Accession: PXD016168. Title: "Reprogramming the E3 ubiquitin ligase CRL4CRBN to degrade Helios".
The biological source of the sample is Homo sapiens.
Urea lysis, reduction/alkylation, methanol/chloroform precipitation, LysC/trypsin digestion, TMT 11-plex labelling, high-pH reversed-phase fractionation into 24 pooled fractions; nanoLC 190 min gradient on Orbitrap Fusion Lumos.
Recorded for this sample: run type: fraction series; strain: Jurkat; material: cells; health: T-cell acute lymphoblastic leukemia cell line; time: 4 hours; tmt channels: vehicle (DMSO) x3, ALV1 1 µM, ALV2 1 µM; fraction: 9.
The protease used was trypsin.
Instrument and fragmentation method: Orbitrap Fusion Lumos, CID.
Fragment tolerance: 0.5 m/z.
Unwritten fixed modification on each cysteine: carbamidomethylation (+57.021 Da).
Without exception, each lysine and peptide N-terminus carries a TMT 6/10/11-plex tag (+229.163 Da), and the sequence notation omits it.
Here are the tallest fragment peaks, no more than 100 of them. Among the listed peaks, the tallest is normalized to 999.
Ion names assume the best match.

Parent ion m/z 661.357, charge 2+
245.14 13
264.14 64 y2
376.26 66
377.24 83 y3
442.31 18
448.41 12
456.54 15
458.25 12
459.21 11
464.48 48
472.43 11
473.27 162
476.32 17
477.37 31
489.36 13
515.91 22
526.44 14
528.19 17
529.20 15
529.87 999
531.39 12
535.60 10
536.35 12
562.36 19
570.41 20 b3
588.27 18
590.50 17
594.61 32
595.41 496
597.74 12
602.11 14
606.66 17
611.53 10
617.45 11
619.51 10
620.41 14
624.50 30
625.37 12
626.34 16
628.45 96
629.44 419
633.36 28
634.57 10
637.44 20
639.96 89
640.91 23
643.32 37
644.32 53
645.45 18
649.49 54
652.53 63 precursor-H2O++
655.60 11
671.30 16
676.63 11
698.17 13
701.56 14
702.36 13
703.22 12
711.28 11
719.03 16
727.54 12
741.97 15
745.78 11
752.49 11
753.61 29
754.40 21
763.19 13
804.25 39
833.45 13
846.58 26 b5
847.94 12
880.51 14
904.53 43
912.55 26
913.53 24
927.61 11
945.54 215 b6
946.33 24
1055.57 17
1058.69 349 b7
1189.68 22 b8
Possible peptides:
  LVQM(+15.99)EVLMN | firm
PTMs: oxidation on M4
Elemental formula: C54[13C]4H101N12[15N]O17S2
Matched intensity: 19%
Backbone bonds with an ion: 5 of 8
Organism: Homo sapiens
Precursor neutral mass: 1320.699 Da